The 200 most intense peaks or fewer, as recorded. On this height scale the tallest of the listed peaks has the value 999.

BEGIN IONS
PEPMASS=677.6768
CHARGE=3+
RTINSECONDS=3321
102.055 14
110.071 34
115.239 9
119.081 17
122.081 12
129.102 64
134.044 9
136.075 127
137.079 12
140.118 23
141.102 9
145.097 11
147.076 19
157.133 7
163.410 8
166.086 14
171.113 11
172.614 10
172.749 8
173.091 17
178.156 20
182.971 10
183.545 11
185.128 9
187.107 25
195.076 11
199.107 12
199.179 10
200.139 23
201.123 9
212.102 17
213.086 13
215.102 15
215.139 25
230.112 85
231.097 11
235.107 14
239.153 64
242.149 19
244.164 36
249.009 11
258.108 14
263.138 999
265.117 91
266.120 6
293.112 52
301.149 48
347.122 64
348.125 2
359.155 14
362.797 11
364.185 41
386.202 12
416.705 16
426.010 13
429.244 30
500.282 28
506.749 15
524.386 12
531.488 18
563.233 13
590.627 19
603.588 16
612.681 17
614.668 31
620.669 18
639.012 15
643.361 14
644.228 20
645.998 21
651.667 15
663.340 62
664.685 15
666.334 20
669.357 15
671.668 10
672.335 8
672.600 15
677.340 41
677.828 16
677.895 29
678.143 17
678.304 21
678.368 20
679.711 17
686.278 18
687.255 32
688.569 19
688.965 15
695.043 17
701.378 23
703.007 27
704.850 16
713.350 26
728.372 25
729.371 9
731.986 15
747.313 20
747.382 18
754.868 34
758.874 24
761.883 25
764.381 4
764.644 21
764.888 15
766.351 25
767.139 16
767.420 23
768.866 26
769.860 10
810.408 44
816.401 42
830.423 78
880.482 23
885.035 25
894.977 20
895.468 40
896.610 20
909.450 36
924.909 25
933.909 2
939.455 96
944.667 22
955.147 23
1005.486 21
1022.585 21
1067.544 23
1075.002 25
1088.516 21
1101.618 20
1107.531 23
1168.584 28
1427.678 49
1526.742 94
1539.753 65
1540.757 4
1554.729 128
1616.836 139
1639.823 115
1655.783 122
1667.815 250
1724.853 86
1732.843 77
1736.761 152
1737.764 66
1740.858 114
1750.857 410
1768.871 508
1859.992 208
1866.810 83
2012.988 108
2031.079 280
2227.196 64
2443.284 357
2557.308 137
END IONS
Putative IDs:
* TQAKAYFEKTQEELTPF: almost certain
Calculated mass: 2029.9997 Da; Mass error: +4.4 ppm; Bond coverage: 14 of 16
Fragment annotation: imm(E) (102.06), imm(Y) (136.08), imm(Y) 13C (137.08), y1 (166.09), TP-CO internal (171.11), TP internal (199.11), AK internal (200.14), b2-H2O (212.10), b2-NH3 (213.09), LT internal (215.14), b2 (230.11), AY internal (235.11), QE internal (258.11), y2 (263.14), b3 (301.15), TQE internal (359.16), y3 (364.19), b4 (429.24), b5 (500.28), b6 (663.34), prec-H2O^3+ (671.67), b12^2+ (713.35), b13-H2O^2+ (768.87), b7 (810.41), b8 (939.46), b9 (1067.54), b10 (1168.58), a13 (1526.74), b13 (1554.73), a14 (1639.82), b14 (1667.82), b15-H2O (1750.86), b15 (1768.87)

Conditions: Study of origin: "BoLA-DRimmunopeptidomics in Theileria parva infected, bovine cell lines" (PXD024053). The sample originates from Bos taurus. Digestion enzyme: none used.